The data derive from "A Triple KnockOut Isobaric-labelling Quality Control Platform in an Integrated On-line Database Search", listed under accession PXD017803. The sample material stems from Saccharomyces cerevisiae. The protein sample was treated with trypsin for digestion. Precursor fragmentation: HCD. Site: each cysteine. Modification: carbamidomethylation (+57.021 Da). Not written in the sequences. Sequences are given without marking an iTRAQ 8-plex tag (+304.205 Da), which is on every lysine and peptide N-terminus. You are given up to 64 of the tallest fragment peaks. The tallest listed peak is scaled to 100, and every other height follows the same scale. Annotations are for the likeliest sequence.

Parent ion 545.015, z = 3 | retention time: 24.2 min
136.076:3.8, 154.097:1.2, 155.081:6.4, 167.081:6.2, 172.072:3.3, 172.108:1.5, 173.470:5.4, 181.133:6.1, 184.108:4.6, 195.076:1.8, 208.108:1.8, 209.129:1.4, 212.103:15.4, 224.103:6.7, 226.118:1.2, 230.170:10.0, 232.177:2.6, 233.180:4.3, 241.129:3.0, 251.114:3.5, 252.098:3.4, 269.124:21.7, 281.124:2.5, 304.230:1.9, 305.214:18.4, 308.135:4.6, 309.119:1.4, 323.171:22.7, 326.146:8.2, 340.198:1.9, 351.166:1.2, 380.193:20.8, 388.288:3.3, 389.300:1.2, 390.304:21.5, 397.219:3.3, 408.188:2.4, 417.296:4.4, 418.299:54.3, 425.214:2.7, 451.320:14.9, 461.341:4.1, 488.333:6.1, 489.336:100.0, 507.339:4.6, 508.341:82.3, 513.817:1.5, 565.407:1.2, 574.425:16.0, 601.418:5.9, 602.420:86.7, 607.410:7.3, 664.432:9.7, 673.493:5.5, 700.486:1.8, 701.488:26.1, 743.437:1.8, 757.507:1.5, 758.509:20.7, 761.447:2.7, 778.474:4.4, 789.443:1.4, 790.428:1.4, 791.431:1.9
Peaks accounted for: 451.320: y1 +K; 508.341: y2 +G; 607.410: y3 +V; 664.432: y4 +G; 778.474: y5 +N; 418.299: b1 +I; 489.336: b2 +A; 602.420: b3 +L; 701.488: b4 +V; 758.509: b5 +G; 761.447: y5-NH3; 390.304: a1; 461.341: a2; 574.425: a3; 673.493: a4; 155.081: internal GP; 172.072: internal NG; 184.108: internal PN-CO; 212.103: internal PN; 269.124: internal GPN; 326.146: internal GPNG; 425.214: internal PNGVG; 305.214: tag ion
Ranked matches:
1. IALVGPNGVGK (firm, 99%)
Elemental formula: C60[13C]14H129N19[15N]2O19 | Calculated mass: 1632.0184 Da | Share of listed intensity explained: 77% | Backbone bonds with an ion: 10 of 10 | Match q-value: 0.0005 | Source protein: ABC transporter ATP-binding protein ARB1 (ARB1, P40024) | Taxon: Saccharomyces cerevisiae | Residues whose order the peaks leave open: none